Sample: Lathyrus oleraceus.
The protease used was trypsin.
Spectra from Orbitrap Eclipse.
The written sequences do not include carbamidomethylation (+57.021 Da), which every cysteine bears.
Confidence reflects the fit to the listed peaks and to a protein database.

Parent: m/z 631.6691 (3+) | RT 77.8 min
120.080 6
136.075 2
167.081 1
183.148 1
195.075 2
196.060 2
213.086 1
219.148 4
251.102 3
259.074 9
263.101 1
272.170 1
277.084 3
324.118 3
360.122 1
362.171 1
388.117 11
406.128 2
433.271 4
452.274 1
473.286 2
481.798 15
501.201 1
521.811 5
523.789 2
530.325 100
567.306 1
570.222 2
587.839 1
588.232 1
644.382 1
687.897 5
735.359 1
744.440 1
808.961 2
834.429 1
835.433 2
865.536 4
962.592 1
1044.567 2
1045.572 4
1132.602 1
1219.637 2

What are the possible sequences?
EM[+15.9949]ELSLDPPPLNLRPR
Est. probability: 99%

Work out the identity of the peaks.
272.170: y2+
865.536: y7+
433.271: y7++
962.592: y8+
481.798: y8++
530.325: y9++
587.839: y10++
644.382: y11++
687.897: y12++
744.440: y13++
808.961: y14++
277.084: b2+
406.128: b3+
473.286: y8-NH3++
521.811: y9-NH3++
213.086: b2-CH4SO+
259.074: b2-H2O+
388.117: b3-H2O+
501.201: b4-H2O+
588.232: b5-H2O+
Likely also present: VFDYFSSPIVEDSTKR, 3+, precursor 630.65. Ions: b3+ 362.171, y6+ 735.359, y7+ 834.429, y9+ 1044.567